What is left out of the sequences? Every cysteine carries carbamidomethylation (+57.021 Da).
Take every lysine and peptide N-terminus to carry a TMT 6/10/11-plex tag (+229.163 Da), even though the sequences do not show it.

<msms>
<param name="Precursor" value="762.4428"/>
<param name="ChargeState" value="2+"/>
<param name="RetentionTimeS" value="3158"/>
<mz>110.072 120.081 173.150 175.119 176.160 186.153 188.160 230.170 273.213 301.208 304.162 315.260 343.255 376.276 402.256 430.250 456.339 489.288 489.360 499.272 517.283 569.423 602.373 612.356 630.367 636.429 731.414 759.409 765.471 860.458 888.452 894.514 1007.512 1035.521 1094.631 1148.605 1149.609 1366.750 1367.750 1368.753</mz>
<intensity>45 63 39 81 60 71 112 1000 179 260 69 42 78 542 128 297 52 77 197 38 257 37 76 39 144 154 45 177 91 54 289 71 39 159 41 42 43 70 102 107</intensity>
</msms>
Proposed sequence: AESLEEFIK [near certain, 99%]
Modifications: only the fixed ones
Molecular formula: C64[13C]8H116N12[15N]2O21
Matched intensity: 82%
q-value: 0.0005
Species: Mus musculus
Explained peaks: {"Imm-F": 120.081, "whole tag": 230.170, "a1": 273.213, "b1": 301.208, "y1": 376.276, "a2": 402.256, "b2": 430.250, "a3": 489.288, "y2": 489.360, "b3-H2O": 499.272, "b3": 517.283, "a4": 602.373, "b4-H2O": 612.356, "b4": 630.367, "y3": 636.429, "a5": 731.414, "b5": 759.409, "y4": 765.471, "a6": 860.458, "b6": 888.452, "y5": 894.514, "b7": 1035.521, "y7": 1094.631, "b8": 1148.605, "b8 isotope": 1149.609}

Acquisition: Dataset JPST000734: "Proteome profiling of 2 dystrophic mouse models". organism=Mus musculus. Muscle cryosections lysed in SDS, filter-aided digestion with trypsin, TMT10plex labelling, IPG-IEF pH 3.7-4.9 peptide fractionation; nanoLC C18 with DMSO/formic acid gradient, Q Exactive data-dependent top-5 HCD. Recorded for this sample: strain: C57BL/6 background; material: tibialis anterior muscle; health: mixed: healthy and Duchenne muscular dystrophy models; time: 16 weeks of age; multiplexed genotypes: wild type, mdx, mdx52 (3 mice each); fraction: IEF fraction 34. Protease: trypsin. The instrument in this experiment was Q Exactive; ions were fragmented by HCD.